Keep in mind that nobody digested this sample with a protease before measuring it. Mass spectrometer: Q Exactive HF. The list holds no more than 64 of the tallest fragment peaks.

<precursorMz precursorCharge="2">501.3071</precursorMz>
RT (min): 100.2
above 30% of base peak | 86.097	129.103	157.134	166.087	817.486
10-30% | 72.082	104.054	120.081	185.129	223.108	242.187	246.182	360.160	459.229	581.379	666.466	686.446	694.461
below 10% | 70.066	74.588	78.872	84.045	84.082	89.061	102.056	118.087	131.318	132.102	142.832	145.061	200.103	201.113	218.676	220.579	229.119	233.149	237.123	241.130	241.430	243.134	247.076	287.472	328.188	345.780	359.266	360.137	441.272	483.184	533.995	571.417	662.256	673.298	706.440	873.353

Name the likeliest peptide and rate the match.
AIMDIVIKV (confidence 99%)

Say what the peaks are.
118.09 y1; 246.18 y2; 359.27 y3; 571.42 y5; 686.45 y6; 817.49 y7; 185.13 b2; 157.13 a2; 229.12 internal-DI; 242.19 internal-IK; 247.08 internal-MD; 328.19 internal-DIV; 360.16 internal-IMD; 441.27 internal-DIVI; 459.23 internal-MDIV; 72.08 imm(V); 84.08 imm(K-17); 86.10 imm(L/I); 104.05 imm(M)